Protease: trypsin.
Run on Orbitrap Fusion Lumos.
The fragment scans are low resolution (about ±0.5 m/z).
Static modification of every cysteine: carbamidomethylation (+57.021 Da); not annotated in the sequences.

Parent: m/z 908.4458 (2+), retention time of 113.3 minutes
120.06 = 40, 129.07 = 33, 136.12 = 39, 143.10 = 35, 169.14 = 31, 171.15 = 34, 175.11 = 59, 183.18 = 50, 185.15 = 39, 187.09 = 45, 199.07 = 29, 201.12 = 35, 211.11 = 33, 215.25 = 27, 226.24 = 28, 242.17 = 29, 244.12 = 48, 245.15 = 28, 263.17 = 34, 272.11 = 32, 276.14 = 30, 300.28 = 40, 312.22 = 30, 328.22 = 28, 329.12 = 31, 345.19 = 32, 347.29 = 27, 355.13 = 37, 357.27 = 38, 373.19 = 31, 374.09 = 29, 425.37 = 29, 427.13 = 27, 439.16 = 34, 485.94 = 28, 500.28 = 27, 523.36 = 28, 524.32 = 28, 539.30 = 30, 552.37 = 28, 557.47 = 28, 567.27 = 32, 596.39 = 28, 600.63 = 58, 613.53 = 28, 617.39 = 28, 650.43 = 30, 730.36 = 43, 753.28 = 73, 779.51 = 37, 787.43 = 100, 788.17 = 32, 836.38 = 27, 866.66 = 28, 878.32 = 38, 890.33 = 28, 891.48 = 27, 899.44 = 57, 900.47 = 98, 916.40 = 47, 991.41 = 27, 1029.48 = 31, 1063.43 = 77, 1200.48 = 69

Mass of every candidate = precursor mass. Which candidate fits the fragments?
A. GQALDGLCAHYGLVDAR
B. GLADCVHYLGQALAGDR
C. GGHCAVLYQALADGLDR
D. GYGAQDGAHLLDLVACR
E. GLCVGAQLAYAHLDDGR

GLADCVHYLGQALAGDR, option B. Matched b and y ions: 1 for A, 16 for B, 2 for C, 2 for D and 3 for E.

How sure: 0.99
Interpreted peaks: y1 175.11 | y3 347.29 | y7 730.36 | y8 787.43 | y9 900.47 | y10 1063.43 | y11 1200.48 | y12(2+) 650.43 | b2 171.15 | b3 242.17 | b4 357.27 | b7 753.28 | b8 916.40 | b9 1029.48 | y10-H2O(2+) 523.36 | a2 143.10 | a4 or y3-H2O 329.12 | precursor-H2O(2+) 899.44 | imm(Y) 136.12